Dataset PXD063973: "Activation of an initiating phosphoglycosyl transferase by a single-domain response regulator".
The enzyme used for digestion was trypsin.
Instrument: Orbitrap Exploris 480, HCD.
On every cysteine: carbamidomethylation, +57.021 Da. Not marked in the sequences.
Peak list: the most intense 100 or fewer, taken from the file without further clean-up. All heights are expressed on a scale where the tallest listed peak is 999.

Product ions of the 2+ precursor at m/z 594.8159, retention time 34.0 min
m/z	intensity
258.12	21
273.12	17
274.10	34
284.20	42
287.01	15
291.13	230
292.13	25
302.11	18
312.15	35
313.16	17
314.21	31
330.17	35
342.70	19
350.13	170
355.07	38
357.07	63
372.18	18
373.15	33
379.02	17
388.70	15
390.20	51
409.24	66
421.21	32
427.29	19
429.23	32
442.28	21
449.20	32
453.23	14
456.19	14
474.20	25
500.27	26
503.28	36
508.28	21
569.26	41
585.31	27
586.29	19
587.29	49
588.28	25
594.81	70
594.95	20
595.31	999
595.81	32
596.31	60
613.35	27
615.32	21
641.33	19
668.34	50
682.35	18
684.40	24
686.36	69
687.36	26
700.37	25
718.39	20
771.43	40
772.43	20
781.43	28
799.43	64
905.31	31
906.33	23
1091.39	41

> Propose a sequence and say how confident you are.
LVAWDTLVSGQ
Probability correct: 0.99

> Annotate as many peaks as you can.
291.13  y3
390.20  y4
503.28  y5
284.20  b3
585.31  b5
686.36  b6
799.43  b7
273.12  y3-H2O
274.10  y3-NH3
372.18  y4-H2O
668.34  b6-H2O
781.43  b7-H2O
594.81  precursor²⁺
312.15  DTL-H2O internal
314.21  TLV internal
330.17  DTL internal
373.15  AWD internal
429.23  DTLV internal
292.13  y3 isotope
313.16  DTL-H2O internal isotope
687.36  b6 isotope

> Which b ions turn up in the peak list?
b3, b5, b6 and b7.

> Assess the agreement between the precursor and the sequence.
Theory gives m/z 594.8166; the error is then -1.2 ppm.

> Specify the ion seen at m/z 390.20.
For m/z 390.20, the assignment is y4: the last 4 residues (VSGQ), charge 1+.